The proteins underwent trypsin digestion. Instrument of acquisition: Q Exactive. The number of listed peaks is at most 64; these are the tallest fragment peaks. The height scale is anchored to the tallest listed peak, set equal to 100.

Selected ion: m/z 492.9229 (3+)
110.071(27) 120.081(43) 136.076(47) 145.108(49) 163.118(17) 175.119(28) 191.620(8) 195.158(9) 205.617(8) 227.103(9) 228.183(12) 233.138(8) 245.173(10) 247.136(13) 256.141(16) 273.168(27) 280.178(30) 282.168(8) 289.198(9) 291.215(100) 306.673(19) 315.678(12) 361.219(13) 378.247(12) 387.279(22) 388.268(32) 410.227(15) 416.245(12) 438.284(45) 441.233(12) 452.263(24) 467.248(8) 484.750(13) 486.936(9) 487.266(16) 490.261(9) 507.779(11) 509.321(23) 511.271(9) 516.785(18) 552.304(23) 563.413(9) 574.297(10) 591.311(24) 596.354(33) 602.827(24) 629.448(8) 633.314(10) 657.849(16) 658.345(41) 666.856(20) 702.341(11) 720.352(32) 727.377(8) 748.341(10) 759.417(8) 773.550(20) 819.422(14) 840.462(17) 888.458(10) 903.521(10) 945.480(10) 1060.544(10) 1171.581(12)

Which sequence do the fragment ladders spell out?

The neutral mass of the precursor (m/z 492.9229, 3+) is 1475.747 Da.

y fragments, read from the C-terminus, starting with one water and one proton (19.018):
y1 175.119: +156.101 = R
y3 361.219: +186.100 = a mass that would fit S + V
y4 490.261: +129.042 = E
y5 591.311: +101.050 = T
y6 720.352: +129.041 = E
y7 819.422: +99.070 = V
The whole peptide (MH+) lies 657.33 above the last y ion, matching a gap of unknown composition

b series from the N-terminal end, starting value H+ (1.007):
b1 273.168: +272.161 = Q with the terminal +144.10
b2 410.227: +137.059 = H
b3 511.271: +101.044 = T
b4 658.345: +147.074 = F

The steps fix [+144.1021]-QHTFVETE{186.100}R, where a mass stands for residues that they leave open.

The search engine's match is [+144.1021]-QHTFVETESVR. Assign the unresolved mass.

The gap of 186.100 is SV, calculated 186.100.
Peptide mass: 1475.749 Da (calculated).

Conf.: 99%
Peak labels: 110.071 (Imm-H); 120.081 (Imm-F); 145.108 (intact tag); 175.119 (y1); 205.617 (b2 2+); 245.173 (a1); 247.136 (b3-H2O 2+); 256.141 (b3 2+); 273.168 (b1); 361.219 (y3); 410.227 (b2); 490.261 (y4); 511.271 (b3); 591.311 (y5); 658.345 (b4); 702.341 (y6-H2O); 720.352 (y6); 819.422 (y7)